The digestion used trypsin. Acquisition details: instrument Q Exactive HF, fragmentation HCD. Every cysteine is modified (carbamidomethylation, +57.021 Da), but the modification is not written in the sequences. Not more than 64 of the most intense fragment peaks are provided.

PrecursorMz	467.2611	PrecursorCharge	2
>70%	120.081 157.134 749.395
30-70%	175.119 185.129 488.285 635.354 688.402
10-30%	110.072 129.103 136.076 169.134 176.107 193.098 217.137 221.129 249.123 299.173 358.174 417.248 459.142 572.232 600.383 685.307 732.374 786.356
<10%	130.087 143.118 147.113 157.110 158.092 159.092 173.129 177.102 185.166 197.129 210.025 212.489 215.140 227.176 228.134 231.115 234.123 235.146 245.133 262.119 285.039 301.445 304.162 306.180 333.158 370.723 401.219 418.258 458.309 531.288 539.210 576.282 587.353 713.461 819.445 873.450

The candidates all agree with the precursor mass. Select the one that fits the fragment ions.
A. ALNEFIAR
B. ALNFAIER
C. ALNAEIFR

B (ALNFAIER).

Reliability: confident
What each peak is:
120.081: imm(F)
157.110: y1-H2O
157.134: a2
158.092: y1-NH3
175.119: y1
185.129: b2
228.134: int LN
234.123: int NF-CO
262.119: int NF
299.173: b3
304.162: y2
333.158: int NFA
417.248: y3
488.285: y4
635.354: y5
732.374: y6-NH3
749.395: y6